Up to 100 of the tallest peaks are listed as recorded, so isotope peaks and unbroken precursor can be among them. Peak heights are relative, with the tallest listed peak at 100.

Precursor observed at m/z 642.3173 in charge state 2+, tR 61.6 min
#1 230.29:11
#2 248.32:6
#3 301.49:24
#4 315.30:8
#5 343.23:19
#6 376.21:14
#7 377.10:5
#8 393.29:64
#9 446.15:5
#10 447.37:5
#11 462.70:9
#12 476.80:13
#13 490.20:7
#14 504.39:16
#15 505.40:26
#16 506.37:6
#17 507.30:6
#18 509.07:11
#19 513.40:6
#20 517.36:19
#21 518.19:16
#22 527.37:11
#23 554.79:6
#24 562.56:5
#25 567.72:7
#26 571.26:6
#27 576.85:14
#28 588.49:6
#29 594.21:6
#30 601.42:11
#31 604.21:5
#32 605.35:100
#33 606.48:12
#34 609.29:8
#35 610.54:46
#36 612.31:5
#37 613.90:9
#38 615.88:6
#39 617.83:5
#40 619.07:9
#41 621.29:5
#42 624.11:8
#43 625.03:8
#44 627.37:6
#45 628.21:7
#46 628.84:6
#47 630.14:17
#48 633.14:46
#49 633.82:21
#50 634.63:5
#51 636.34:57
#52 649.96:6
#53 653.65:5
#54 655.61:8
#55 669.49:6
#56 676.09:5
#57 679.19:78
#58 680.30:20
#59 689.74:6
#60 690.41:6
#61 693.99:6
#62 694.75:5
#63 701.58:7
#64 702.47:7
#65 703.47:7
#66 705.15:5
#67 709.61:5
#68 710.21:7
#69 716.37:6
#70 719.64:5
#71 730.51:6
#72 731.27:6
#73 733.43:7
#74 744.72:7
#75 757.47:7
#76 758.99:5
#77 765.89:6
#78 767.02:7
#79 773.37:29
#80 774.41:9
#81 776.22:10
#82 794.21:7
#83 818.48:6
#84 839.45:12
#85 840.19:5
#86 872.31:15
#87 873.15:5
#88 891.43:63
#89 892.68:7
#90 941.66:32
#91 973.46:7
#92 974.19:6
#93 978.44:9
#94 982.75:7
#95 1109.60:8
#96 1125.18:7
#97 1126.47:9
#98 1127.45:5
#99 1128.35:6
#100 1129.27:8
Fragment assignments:
| m/z | ion |
|---|---|
| 315.30 | a1 |
| 343.23 | b1 |
| 376.21 | y3-NH3 |
| 393.29 | y3 |
| 604.21 | y5-H2O |
| 605.35 | b3 |
| 606.48 | b3+i |
| 633.14 | precursor-H2O^2 |
| 679.19 | y6 |
| 680.30 | y6+i |
| 776.22 | b5 or y7-H2O |
| 794.21 | y7 |
| 891.43 | b6 |
| 941.66 | y8 |
| 978.44 | b7 |
| 1109.60 | b8 |
Possible peptides:
#1 (tmt)-IFDGNDSMR (99%)
PTMs: a TMT 6/10/11-plex tag on the N-terminus; Intensity explained: 38%; Bond coverage: 6 of 8; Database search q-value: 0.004; Observed mass: 1282.620 Da; Stretches of unproven order: G4-D6

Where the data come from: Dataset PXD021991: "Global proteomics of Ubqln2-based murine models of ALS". Organisms in this study: Homo sapiens and Mus musculus. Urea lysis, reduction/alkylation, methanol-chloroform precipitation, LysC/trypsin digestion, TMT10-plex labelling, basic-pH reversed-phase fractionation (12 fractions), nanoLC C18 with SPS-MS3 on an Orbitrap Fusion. Recorded for this sample: material: hippocampus; tmt channels: Ubqln2 knockout and wild type littermates mixed; method: TMT10-plex SPS-MS3, Orbitrap Fusion; fraction: 4. The digesting enzyme was trypsin. The peptide ions were fragmented by CID. MS2 resolution: low (0.5 m/z tolerance).